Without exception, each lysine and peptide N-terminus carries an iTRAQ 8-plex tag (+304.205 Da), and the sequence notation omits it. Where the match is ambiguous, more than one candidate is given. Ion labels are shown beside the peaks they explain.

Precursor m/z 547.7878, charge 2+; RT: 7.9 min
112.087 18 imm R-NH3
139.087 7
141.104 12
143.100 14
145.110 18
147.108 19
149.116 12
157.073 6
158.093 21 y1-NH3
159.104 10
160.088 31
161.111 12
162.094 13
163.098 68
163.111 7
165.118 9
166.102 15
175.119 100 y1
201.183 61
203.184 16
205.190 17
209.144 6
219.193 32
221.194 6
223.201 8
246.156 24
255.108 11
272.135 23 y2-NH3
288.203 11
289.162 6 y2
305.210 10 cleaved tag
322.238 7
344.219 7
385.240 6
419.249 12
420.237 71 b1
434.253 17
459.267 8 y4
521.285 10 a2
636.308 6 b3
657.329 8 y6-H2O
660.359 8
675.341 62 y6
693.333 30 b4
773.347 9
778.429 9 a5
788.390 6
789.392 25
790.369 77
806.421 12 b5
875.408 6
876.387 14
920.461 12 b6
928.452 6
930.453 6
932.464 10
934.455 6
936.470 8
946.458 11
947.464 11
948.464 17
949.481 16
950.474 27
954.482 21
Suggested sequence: DESGLNR, probability 0.98
Modifications: only the fixed ones; Elemental formula: C37[13C]7H75N14[15N]O17; Theoretical neutral mass: 1093.5671 Da; Share of listed intensity explained: 34%; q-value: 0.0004; Measured neutral mass: 1093.561 Da; Residues whose order the peaks leave open: E2-S3

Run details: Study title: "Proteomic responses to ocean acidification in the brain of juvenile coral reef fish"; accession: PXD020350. The material is from Acanthochromis polyacanthus. Recorded for this sample: material: whole brain; time: juvenile, 5 weeks old; extract: protein, tryptic peptides, SCX fractionated; mixed channels: control and elevated CO2 (short-term, long-term, inter-generational) for sensitive and tolerant parental phenotypes. Protease: trypsin. Which instrument? Q Exactive HF.